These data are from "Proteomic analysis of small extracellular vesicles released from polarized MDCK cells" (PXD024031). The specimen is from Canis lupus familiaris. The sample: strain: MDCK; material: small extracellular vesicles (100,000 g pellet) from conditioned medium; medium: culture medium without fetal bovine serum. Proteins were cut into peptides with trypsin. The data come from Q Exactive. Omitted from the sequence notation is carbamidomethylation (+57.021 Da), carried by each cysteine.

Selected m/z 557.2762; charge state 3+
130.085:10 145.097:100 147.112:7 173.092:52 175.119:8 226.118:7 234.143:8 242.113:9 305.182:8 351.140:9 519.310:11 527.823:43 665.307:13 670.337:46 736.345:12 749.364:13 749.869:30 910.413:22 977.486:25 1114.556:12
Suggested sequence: TASAPQHGALAGSTDASK [0.99]
Modified residues: none
Elemental formula: C68H112N22O27
Monoisotopic mass: 1668.8067 Da
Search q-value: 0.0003
What each peak is:
130.085 10 y1-NH3
145.097 100 a2
147.112 7 y1
173.092 52 b2
175.119 8 ?
226.118 7 internal-PQ
234.143 8 y2
242.113 9 b3-H2O
305.182 8 y3
351.140 9 ?
519.310 11 ?
527.823 43 ?
665.307 13 y7
670.337 46 y14^2+
736.345 12 y8
749.364 13 y16^2+
749.869 30 ?
910.413 22 ?
977.486 25 y11
1114.556 12 y12